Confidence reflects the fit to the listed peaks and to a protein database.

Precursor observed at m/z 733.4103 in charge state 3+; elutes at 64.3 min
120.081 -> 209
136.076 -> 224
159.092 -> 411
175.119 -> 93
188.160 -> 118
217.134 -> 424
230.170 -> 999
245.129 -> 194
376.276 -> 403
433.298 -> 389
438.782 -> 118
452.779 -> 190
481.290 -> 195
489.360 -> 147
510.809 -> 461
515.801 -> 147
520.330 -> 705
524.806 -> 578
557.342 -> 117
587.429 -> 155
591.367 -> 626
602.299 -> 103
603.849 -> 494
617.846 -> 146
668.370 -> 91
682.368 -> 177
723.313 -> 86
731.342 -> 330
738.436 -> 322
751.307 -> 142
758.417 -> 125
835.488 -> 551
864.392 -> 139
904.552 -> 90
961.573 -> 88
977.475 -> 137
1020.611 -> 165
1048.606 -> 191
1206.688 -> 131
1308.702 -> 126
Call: (+229.16)-K(+229.16)TSEGSWEPFASGK(+229.16)
Confidence: very strong, 99%
Modified residues: a TMT 6/10/11-plex tag on the N-terminus, a TMT 6/10/11-plex tag on K1 and a TMT 6/10/11-plex tag on K14
Chemical formula: C91[13C]12H159N20[15N]3O29
Precursor error: +4.7 ppm
Cleavages seen: 11 of 13
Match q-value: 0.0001
Measured neutral mass: 2197.209 Da
Stretches of unproven order: T2-E4
Labelled peaks:
120.081 -> 209 = F immonium
136.076 -> 224 = ?
159.092 -> 411 = W immonium
175.119 -> 93 = ?
188.160 -> 118 = ?
217.134 -> 424 = internal-PF-CO
230.170 -> 999 = tag ion
245.129 -> 194 = internal-PF
376.276 -> 403 = y(1)
433.298 -> 389 = y(2)
438.782 -> 118 = ?
452.779 -> 190 = b(4)++
481.290 -> 195 = b(5)++
489.360 -> 147 = ?
510.809 -> 461 = ?
515.801 -> 147 = b(6)-H2O++
520.330 -> 705 = y(3)
524.806 -> 578 = b(6)++
557.342 -> 117 = ?
587.429 -> 155 = b(1)
591.367 -> 626 = y(4)
602.299 -> 103 = ?
603.849 -> 494 = ?
617.846 -> 146 = b(7)++
668.370 -> 91 = ?
682.368 -> 177 = b(8)++
723.313 -> 86 = ?
731.342 -> 330 = ?
738.436 -> 322 = y(5)
751.307 -> 142 = ?
758.417 -> 125 = ?
835.488 -> 551 = y(6)
864.392 -> 139 = ?
904.552 -> 90 = b(4)
961.573 -> 88 = b(5)
977.475 -> 137 = ?
1020.611 -> 165 = a(6)
1048.606 -> 191 = b(6)
1206.688 -> 131 = ?
1308.702 -> 126 = ?

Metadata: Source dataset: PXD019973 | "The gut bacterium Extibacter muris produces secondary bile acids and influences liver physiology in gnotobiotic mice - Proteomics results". Sample origin: Mus musculus. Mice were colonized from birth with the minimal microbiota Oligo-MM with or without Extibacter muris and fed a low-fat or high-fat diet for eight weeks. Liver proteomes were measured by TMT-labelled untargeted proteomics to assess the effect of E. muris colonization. Recorded for this sample: material: liver. Enzyme: trypsin. Measured on Q Exactive HF.